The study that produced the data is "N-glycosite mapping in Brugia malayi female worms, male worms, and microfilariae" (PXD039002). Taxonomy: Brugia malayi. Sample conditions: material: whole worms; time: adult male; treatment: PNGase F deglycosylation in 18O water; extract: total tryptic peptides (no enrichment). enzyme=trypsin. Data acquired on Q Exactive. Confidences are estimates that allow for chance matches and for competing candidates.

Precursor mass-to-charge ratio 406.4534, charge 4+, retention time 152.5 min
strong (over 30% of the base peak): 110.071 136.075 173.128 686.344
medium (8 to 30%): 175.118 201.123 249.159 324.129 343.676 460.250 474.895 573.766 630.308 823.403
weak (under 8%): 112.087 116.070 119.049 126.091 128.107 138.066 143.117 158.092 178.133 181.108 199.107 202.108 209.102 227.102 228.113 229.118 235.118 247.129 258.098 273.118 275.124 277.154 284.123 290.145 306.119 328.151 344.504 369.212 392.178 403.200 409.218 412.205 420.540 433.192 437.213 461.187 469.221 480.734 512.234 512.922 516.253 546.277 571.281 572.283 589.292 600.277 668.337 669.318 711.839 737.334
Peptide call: SLYLDAHHPEGLDR
Reliability: 0.99
PTMs: none
Formula: C71H107N21O23
Theoretical neutral mass: 1621.7849 Da
Precursor error: -0.2 ppm
Explained intensity: 90%
Cleavages seen: 11 of 13
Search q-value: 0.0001
Species: Brugia malayi
Precursor neutral mass: 1621.784 Da
Order taken from the database: S1-L2, G11-L12
Interpreted peaks:
* 175.118 = y1
* 290.145 = y2
* 460.250 = y4
* 589.292 = y5
* 686.344 = y6
* 343.676 = y6 2+
* 823.403 = y7
* 412.205 = y7 2+
* 480.734 = y8 2+
* 516.253 = y9 2+
* 344.504 = y9 3+
* 573.766 = y10 2+
* 630.308 = y11 2+
* 420.540 = y11 3+
* 711.839 = y12 2+
* 474.895 = y12 3+
* 201.123 = b2
* 158.092 = y1-NH3
* 273.118 = y2-NH3
* 571.281 = y5-H2O
* 668.337 = y6-H2O
* 669.318 = y6-NH3
* 403.200 = y7-H2O 2+
* 173.128 = a2
* 181.108 = internal AH-CO
* 199.107 = internal PE-CO
* 209.102 = internal AH
* 227.102 = internal PE
* 229.118 = internal LD
* 235.118 = internal HP
* 247.129 = internal HH-CO
* 249.159 = internal LY-CO
* 275.124 = internal HH
* 277.154 = internal LY
* 284.123 = internal PEG
* 324.129 = internal DAH
* 392.178 = internal YLD
* 437.213 = internal LDAH
* 461.187 = internal DAHH
* 512.234 = internal PEGLD
* 110.071 = immonium H
* 112.087 = immonium R-NH3
* 136.075 = immonium Y